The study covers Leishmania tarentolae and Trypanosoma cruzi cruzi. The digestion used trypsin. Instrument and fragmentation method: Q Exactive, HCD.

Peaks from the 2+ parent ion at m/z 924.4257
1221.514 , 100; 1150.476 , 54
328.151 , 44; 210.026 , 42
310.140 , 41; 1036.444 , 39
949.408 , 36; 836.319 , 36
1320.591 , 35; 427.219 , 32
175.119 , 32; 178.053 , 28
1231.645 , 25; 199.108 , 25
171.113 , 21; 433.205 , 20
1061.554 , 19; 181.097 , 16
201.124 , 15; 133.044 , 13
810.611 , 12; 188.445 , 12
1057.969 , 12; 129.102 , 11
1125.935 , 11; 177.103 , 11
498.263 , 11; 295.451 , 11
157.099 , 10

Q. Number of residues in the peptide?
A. The peptide is 16 residues long.

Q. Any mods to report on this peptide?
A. Yes. What should be reported: carbamidomethylation on C11.

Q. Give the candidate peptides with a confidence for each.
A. ISPTEVANSIC[+57.0215]QDEER
Assignment confidence: firm

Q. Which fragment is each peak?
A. 175.119 [y1] | 433.205 [y3] | 836.319 [y6] | 949.408 [y7] | 1036.444 [y8] | 1150.476 [y9] | 1221.514 [y10] | 1320.591 [y11] | 201.124 [b2] | 171.113 [int. VA] | 181.097 [int. PT-18] | 199.108 [int. PT] | 310.140 [int. PTE-18] | 328.151 [int. PTE] | 427.219 [int. PTEV] | 133.044 [immonium C(cam)]

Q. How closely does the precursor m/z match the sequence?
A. The m/z calculates to 924.4256, so the error is +0.1 ppm.

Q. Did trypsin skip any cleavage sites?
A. Missed cleavages: none.

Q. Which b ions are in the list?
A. b2.

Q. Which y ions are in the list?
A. y1, y3, y6, y7, y8, y9, y10 and y11.